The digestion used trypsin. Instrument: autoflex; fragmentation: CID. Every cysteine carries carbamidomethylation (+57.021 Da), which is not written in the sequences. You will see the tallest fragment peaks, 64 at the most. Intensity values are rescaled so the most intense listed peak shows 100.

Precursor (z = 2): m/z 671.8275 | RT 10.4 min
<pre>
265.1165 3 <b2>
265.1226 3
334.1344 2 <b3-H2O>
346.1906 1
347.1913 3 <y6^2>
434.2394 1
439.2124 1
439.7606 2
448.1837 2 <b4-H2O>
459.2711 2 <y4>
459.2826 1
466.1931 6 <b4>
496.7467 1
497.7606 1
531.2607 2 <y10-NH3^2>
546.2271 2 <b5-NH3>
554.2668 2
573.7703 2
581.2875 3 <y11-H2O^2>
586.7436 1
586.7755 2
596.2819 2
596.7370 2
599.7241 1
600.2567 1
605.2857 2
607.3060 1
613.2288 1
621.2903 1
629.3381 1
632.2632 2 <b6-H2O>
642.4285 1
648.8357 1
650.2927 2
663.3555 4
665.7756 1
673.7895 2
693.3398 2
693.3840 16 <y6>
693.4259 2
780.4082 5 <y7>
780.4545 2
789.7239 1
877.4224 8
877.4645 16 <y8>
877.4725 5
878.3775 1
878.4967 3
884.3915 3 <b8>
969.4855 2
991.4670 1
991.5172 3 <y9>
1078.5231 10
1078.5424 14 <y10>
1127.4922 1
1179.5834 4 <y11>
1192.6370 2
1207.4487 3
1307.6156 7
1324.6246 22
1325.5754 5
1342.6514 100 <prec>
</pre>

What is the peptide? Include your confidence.
YTSNPSPHLNGR
Assignment confidence: very strong, 99%

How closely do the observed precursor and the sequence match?
The calculated value is m/z 671.8286, and the resulting error is -1.6 ppm.

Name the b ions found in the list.
b2, b4 and b8.

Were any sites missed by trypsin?
Missed cleavages: none.